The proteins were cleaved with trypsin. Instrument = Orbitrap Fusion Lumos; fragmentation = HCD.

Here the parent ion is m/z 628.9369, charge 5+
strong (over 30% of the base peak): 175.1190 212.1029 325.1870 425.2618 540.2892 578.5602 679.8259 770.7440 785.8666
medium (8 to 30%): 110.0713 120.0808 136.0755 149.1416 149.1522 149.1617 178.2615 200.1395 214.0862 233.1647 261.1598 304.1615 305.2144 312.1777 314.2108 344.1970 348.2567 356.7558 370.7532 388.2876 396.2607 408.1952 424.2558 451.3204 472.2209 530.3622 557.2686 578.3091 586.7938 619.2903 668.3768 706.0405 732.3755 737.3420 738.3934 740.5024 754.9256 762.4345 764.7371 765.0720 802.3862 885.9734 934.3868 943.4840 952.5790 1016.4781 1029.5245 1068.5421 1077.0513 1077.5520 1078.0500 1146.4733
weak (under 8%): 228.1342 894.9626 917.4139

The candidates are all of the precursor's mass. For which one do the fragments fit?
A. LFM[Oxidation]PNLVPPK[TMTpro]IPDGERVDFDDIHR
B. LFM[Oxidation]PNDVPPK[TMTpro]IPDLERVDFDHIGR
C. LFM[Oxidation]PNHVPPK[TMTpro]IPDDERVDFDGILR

LFM[Oxidation]PNLVPPK[TMTpro]IPDGERVDFDDIHR, listed as A.

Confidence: high
Ions assigned:
mz,ion
110.07,Imm-H
120.08,Imm-F
175.12,y1
200.14,internal-NL-CO
212.10,internal-PN
228.13,internal-NL
233.16,a2
261.16,b2
305.21,whole tag
312.18,y2
325.19,internal-PNL
344.20,b3-CH4SO
408.20,b3
424.26,internal-PNLV
425.26,y3
472.22,internal-M[Oxidation]PNL
530.36,internal-PK[TMTpro]
540.29,y4
586.79,y9++
619.29,b5
668.38,b6-CH4SO
679.83,y11++
706.04,y15+++
732.38,b6
737.34,y12++
738.39,y16+++
740.50,internal-PPK[TMTpro]I
770.74,y17+++
785.87,y13++
802.39,y6
917.41,y7
952.58,internal-PPK[TMTpro]IPD
1016.48,y8